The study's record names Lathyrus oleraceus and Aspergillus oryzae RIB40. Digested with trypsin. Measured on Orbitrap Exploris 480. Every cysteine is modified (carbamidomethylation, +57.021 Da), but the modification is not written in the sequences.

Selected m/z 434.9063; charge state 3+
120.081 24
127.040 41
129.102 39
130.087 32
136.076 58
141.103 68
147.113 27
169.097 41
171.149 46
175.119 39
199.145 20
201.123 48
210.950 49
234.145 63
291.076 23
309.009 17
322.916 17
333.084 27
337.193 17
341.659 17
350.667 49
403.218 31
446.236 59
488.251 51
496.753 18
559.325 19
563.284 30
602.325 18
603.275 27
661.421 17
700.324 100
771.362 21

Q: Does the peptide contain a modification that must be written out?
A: Yes. Mods: oxidation to kynurenine on W10.

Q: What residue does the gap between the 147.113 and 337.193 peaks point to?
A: With a residue mass of 190.074, tryptophan (W) with oxidation to kynurenine matches the gap of 190.080.

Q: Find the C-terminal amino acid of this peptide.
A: Lysine, written K.

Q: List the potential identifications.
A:
- VVEVGQKPEW(+3.99)K	0.90

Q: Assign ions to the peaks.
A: 129.10 (y1-H2O+), 130.09 (y1-NH3+), 147.11 (y1+), 169.10 (y2++), 171.15 (a2+), 199.15 (b2+), 337.19 (y2+), 563.28 (y4+), 602.33 (y10++)

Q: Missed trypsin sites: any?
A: Missed sites: 0.

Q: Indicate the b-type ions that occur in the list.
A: b2.

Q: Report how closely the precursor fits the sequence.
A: The theoretical value, m/z 434.9066, yields a relative error of -0.7 ppm.